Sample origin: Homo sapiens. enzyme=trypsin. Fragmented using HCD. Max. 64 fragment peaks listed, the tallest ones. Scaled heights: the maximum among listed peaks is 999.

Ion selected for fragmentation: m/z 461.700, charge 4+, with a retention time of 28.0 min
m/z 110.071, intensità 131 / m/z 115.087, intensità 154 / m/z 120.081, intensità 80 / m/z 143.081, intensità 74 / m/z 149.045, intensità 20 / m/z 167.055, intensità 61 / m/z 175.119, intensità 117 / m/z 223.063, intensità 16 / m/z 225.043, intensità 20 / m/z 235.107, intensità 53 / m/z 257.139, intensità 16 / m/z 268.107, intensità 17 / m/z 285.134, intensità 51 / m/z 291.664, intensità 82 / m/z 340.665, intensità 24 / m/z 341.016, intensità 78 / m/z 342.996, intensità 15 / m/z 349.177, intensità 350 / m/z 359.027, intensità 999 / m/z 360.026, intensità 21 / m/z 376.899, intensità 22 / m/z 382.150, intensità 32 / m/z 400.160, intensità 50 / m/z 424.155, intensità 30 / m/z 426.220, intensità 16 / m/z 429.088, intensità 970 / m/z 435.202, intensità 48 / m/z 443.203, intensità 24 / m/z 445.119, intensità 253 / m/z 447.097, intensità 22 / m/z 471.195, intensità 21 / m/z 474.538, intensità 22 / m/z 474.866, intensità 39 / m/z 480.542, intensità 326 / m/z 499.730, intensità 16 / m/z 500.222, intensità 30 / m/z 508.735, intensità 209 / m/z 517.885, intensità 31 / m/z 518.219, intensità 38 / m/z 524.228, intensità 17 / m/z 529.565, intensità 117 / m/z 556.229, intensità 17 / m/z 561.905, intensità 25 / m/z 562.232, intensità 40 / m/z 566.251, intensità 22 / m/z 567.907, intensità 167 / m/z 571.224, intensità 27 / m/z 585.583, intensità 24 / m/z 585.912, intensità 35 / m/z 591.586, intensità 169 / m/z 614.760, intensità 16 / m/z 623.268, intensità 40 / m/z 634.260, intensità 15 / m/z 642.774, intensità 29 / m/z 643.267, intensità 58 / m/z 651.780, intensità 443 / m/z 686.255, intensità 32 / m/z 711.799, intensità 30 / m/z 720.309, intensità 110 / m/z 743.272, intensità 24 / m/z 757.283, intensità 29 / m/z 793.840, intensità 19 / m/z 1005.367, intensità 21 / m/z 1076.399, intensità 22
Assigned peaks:
- y1 +R, 175.12
- y3 +NH, 426.22
- y4 2+ +R, 291.66
- y5 2+ +D, 349.18
- y7 2+ +GN[Deamidated], 435.20
- y8 2+ +F, 508.74
- y9 2+ +D, 566.25
- y10 2+ +N, 623.27
- y11 2+ +G, 651.78
- y12 2+ +H, 720.31
- y12 3+, 480.54
- y13 2+ +F, 793.84
- y13 3+, 529.57
- y14 3+ +D, 567.91
- y15 3+ +A, 591.59
- b2 +AA, 143.08
- y5-NH3 2+, 340.67
- y8-H2O 2+, 499.73
- y8-NH3 2+, 500.22
- y10-NH3 2+, 614.76
- y11-H2O 2+, 642.77
- y11-NH3 2+, 643.27
- y12-NH3 2+, 711.80
- b5-H2O, 524.23
- a2, 115.09
- internal FH-CO, 257.14
- internal FH, 285.13
- internal DFH, 400.16
- internal HGND, 424.16
- internal ADFH, 471.20
- imm H, 110.07
- imm F, 120.08
Proposed peptide: AADFHGNDFGN[Deamidated]DRNHR, 99%
Modified residues: deamidation on N11
Calculated mass: 1842.7782 Da
Taxon: Homo sapiens
Order taken from the database: G10-N11, N14-H15